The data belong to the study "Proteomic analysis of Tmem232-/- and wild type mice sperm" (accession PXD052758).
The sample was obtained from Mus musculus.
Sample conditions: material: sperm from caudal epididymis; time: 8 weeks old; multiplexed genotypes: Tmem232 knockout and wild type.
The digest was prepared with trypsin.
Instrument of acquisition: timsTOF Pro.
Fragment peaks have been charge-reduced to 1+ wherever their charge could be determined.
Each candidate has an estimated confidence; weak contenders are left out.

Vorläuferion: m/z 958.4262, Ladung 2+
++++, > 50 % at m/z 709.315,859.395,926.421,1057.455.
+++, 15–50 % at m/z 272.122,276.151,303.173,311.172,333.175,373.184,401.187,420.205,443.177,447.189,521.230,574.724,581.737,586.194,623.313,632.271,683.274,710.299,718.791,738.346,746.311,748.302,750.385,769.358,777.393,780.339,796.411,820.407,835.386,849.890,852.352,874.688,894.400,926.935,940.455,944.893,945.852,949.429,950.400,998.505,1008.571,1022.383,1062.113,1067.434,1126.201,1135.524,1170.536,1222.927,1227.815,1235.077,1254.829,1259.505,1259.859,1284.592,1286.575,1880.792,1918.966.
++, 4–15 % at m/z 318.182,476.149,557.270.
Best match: M[Oxidation]ALDGQNIYNAC[Carbamidomethyl]C[Carbamidomethyl]TLR
P(correct): 90%
Modified residues: oxidation on M1, carbamidomethylation on C12 and carbamidomethylation on C13
Formula: C77H126N24O27S3
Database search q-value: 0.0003
Taxon: Mus musculus
Order taken from the database: M1-D4, G5-Q6, C12-R16
Labelled peaks: 1057.455: y8 | 859.395: b8 | 926.421: parent-CH4SO^2 | 709.315: y5 | 894.400: y7 | 949.429: parent-H2O^2 | 780.339: y6 | 447.189: b4 | 746.311: b7 | 632.271: b6 | 1170.536: y9 | 1284.592: y10